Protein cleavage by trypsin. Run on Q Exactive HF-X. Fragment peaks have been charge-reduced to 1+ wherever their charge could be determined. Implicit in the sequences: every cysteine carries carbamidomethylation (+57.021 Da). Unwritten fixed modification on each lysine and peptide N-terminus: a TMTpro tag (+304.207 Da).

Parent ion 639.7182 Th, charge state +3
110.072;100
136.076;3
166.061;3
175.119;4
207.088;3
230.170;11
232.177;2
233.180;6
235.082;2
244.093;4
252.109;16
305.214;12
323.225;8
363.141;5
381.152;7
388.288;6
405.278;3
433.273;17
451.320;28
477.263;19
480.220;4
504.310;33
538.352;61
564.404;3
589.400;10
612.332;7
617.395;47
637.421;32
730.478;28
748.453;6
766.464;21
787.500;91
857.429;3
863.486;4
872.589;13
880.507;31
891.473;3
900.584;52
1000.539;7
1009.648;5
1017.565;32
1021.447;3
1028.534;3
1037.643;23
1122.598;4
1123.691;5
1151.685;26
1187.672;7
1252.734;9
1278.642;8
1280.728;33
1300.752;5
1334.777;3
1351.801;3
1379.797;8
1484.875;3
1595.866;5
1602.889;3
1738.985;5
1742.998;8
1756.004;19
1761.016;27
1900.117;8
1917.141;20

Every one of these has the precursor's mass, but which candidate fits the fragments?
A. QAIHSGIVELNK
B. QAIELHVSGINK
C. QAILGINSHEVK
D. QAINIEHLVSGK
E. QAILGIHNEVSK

It's E: QAILGIHNEVSK.

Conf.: almost certain, 99%
Interpreted peaks: 451.320 -> y1 | 538.352 -> y2 | 637.421 -> y3 | 766.464 -> y4 | 880.507 -> y5 | 1017.565 -> y6 | 1187.672 -> y8 | 1300.752 -> y9 | 1484.875 -> y11 | 433.273 -> b1 | 504.310 -> b2 | 617.395 -> b3 | 730.478 -> b4 | 787.500 -> b5 | 900.584 -> b6 | 1037.643 -> b7 | 1151.685 -> b8 | 1280.728 -> b9 | 1379.797 -> b10 | 748.453 -> y4-H2O | 863.486 -> y5-NH3 | 1000.539 -> y6-NH3 | 405.278 -> a1 | 589.400 -> a3 | 872.589 -> a6 | 1009.648 -> a7 | 1123.691 -> a8 | 1252.734 -> a9 | 1351.801 -> a10 | 1917.141 -> precursor | 244.093 -> int. NE | 252.109 -> int. HN | 363.141 -> int. HNE-H2O | 381.152 -> int. HNE | 480.220 -> int. HNEV | 110.072 -> imm H | 305.214 -> tag ion